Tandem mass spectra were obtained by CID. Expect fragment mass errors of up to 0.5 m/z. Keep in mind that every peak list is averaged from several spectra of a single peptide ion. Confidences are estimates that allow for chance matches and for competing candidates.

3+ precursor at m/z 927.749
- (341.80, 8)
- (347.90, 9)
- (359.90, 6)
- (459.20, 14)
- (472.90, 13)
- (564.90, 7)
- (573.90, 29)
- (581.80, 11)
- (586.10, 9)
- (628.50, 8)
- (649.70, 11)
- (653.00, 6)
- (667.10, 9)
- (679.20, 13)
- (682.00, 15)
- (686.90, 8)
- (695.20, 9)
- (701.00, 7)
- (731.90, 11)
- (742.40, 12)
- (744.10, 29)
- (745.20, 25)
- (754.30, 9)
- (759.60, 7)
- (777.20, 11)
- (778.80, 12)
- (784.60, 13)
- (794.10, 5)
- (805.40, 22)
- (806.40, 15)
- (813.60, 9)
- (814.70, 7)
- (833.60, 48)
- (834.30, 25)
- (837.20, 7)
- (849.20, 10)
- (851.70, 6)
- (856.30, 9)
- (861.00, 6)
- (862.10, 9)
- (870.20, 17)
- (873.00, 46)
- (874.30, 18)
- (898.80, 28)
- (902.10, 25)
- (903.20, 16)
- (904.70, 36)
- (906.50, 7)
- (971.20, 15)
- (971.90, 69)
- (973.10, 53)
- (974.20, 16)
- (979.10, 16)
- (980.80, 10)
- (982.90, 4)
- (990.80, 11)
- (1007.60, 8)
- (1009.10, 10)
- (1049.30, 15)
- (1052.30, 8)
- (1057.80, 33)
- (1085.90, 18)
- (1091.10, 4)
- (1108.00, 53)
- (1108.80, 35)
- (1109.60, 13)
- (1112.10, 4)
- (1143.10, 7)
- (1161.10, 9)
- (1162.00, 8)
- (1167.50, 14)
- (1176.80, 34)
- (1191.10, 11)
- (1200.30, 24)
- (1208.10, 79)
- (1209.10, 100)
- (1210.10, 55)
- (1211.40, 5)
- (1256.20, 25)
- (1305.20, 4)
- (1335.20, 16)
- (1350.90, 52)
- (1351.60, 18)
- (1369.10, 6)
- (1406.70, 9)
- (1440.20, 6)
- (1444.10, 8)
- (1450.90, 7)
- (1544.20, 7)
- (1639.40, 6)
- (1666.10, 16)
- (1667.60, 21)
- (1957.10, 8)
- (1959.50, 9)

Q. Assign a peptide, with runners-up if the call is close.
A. M(+15.99)CDPGM(+15.99)TAFEPEALGNLVEGLDFHR - secure, 99%

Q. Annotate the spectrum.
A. 573.90 = y_4; 686.90 = y_5; 744.10 = y_6; 873.00 = y_7; 1256.20 = y_11; 628.50 = y_11(2+); 833.60 = y_15(2+); 971.90 = y_17(2+); 1007.60 = y_18(2+); 1057.80 = y_19(2+); 1208.10 = y_22(2+); 347.90 = b_3-H2O

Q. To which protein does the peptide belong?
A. Calcium/calmodulin-dependent protein kinase type II subunit alpha (Camk2a, P11275), residues 372 to 396.